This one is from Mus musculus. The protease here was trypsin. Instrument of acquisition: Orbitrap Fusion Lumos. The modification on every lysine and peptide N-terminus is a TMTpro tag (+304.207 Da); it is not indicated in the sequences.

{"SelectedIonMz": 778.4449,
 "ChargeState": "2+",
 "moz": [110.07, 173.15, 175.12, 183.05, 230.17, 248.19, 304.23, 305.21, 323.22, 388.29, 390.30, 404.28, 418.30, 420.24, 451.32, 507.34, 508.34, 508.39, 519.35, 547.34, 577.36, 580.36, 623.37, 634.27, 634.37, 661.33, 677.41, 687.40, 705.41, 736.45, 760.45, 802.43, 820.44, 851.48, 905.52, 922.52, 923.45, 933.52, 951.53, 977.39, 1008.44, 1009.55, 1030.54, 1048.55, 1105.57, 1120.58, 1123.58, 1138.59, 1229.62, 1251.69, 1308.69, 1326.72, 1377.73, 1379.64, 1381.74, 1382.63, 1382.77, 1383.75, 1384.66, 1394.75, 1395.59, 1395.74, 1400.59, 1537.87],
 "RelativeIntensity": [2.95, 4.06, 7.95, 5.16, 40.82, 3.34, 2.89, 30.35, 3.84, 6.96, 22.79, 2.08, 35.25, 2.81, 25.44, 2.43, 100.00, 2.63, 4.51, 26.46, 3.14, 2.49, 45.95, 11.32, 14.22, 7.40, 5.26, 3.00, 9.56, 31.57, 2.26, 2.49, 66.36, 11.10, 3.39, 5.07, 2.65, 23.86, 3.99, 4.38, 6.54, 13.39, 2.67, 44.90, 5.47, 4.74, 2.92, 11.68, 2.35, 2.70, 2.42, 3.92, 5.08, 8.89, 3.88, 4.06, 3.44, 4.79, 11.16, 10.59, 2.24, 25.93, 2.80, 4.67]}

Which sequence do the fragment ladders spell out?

Converting the precursor at m/z 778.4449 (2+) to neutral mass gives 1554.875 Da.

From a start of water plus a proton (19.018), the y ions read from the C-terminal end:
y1 451.32: +432.30 = K(+304.21)
y2 508.34: +57.02 = G
y3 623.37: +115.03 = perhaps D
y4 736.45: +113.08 = L/I
y5 851.48: +115.03 = D
y6 922.52: +71.04 = A
y7 1009.55: +87.03 = S
y8 1138.59: +129.04 = E
Beyond the last y ion, up to the whole peptide (MH+): 417.29 = L/I with the terminal +304.21

We read the b series from the N-terminus, starting from a proton (1.007):
b1 418.30: +417.29 = L/I with the terminal +304.21
b2 547.34: +129.04 = E
b3 634.37: +87.03 = S
b4 705.41: +71.04 = A
b5 820.44: +115.03 = D
b6 933.52: +113.08 = L/I
b7 1048.55: +115.03 = perhaps D
b8 1105.57: +57.02 = G
The whole peptide (MH+ - H2O) lies 432.30 above the last b ion, matching K(+304.21)

Combined: LESADL(115.03 Da)GK. These steps give only the mass of each gap. Read L as L or I.

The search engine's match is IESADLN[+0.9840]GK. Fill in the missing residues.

The gap of 115.03 is N[+0.9840], calculated 115.027.
The peptide's calculated mass is 1554.875 Da.

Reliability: almost certain, 99%
Peaks accounted for: [(305.21, "intact tag"), (390.30, "a1"), (418.30, "b1"), (451.32, "y1"), (508.34, "y2"), (519.35, "a2"), (547.34, "b2"), (623.37, "y3"), (634.37, "b3"), (677.41, "a4"), (687.40, "b4-H2O"), (705.41, "b4"), (736.45, "y4"), (802.43, "b5-H2O"), (820.44, "b5"), (851.48, "y5"), (905.52, "a6"), (922.52, "y6"), (933.52, "b6"), (1009.55, "y7"), (1030.54, "b7-H2O"), (1048.55, "b7"), (1105.57, "b8"), (1120.58, "y8-H2O"), (1138.59, "y8")]